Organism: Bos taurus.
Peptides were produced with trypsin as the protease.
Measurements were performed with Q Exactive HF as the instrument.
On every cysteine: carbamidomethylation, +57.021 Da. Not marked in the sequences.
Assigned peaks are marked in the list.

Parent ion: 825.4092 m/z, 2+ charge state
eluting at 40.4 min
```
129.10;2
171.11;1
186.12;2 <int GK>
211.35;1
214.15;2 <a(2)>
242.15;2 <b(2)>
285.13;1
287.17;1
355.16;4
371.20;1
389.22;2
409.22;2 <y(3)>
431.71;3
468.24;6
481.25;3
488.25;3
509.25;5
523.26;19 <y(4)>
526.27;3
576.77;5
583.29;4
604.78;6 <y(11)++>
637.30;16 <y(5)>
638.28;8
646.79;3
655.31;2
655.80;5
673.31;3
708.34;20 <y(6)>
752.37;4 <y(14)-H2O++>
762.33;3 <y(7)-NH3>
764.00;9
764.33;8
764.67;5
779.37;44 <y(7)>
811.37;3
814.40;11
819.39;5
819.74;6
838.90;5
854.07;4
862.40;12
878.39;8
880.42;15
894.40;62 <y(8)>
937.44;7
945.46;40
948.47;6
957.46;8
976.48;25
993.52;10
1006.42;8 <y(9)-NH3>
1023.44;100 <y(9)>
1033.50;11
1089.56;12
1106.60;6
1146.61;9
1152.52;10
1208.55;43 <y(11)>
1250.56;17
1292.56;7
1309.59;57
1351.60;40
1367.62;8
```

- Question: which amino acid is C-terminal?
  R, arginine.

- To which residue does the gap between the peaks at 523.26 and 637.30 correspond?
  Gap 114.04: asparagine (N), residue mass 114.04.

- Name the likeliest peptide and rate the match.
  QLISGKEDAANNYAR (prob. 0.90)

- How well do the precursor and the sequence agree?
  The m/z calculates to 825.4157, so the error is -7.9 ppm.

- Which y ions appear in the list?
  y3, y4, y5, y6, y7, y8, y9 and y11.

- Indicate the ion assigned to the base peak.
  m/z 1023.44 is y(9): the last 9 residues (EDAANNYAR), charge 1+.

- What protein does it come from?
  Tubulin alpha-1C chain (TUBA1C, Q3ZCJ7), residues 91 to 105; the same sequence is also encoded elsewhere (other genes: 2).